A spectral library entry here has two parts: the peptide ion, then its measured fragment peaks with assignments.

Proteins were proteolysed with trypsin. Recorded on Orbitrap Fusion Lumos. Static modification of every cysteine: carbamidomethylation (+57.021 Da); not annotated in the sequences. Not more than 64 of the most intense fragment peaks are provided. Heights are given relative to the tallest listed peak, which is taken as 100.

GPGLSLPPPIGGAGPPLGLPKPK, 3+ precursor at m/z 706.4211
120.080 2
126.054 3
127.086 9 a2
129.102 5 y1-H2O
147.112 2 y1
155.081 8 b2
172.107 3
183.148 3 internal LP-CO
195.112 3 internal PP
201.122 2 internal LS
211.143 2 internal LP
212.102 14 b3
226.155 21 y2-H2O
240.169 2
244.165 14 y2
268.164 4 internal PGL
280.164 3
292.164 2 internal PPP
297.191 15 a4
308.195 3 internal LPP
311.682 4
325.185 3 b4
365.215 2 internal PPIG
377.180 9
405.249 5 internal LPPP
408.733 3
412.218 3 b5
425.280 2 y8++
462.271 6 internal PPPIG
469.312 16 y4
478.298 2 internal PPLGL
479.294 3
497.304 7 a6
502.313 3 y10++
507.292 6 b6-H2O
519.289 2 internal PPPIGG
525.305 9 b6
562.337 2
590.335 3
622.355 6 b7
639.420 10 y6
647.348 4
703.444 2
719.404 10 b8
752.497 3 y7
849.552 26 y8
946.605 16 y9
946.614 10
954.515 2
1003.631 12 y10
1027.585 7
1043.588 2 b12
1096.636 3
1124.650 6
1125.636 5
1132.672 2
1154.643 2
1171.630 3 b14
1172.648 3
1188.707 17 y13
1398.838 23 y15
1495.893 67 y16
1574.933 6
1592.948 100 y17
Conf.: very strong